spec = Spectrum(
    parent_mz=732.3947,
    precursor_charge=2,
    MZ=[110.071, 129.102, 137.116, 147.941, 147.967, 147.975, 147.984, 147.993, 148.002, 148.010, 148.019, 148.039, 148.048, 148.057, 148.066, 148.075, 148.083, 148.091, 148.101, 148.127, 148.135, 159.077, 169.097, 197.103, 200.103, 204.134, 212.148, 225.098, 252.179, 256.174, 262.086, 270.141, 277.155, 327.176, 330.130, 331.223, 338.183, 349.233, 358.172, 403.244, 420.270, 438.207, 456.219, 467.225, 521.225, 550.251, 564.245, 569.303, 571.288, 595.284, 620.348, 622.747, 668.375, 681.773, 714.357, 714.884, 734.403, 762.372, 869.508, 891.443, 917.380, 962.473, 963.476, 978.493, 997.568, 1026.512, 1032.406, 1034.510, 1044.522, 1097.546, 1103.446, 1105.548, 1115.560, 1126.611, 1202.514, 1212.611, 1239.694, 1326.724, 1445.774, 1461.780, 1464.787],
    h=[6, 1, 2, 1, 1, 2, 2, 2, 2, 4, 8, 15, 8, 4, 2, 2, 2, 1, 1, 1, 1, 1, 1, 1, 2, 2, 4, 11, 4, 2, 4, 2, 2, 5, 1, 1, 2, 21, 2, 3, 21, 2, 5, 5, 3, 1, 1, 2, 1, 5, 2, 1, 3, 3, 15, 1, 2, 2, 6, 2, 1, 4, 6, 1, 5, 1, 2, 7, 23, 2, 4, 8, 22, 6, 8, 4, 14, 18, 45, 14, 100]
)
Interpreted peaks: b9+ 1044.522, b10+ 1115.560, y3+ 349.233, y4+ 420.270, y12+ 1326.724, y11+ 1239.694, b2+ 225.098, y10+ 1126.611, imm H 110.071, y8+ 869.508, b4+ 467.225, y9+ 997.568, b5+ 595.284, b11+ 1212.611, y2+ 252.179, y4-NH3+ 403.244, y11++ 620.348, b10-H2O+ 1097.546, b3+ 338.183, y1-H2O+ 137.116, b9-H2O+ 1026.512, a2+ 197.103, y3-H2O+ 331.223
Ranking:
1. HSLEQK[Label:13C(6)15N(2)]PTDAPPK[Label:13C(6)15N(2)], 99%
Chemical formula: C51[13C]12H102N14[15N]4O21
Precursor error: -0.2 ppm
Share of listed intensity explained: 36%
Bonds covered: 8 of 12
From protein: HLA class II histocompatibility antigen gamma chain (CD74, P04233)
Protein positions: 196-208
Protein's organism: Homo sapiens

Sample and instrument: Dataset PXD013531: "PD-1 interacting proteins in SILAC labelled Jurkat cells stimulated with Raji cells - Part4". The specimen is from Homo sapiens. The proteins had been digested by trypsin. Which instrument? Orbitrap Fusion Lumos. These are deconvoluted peaks, so an ion of higher charge, the precursor included, can appear at its 1+ m/z.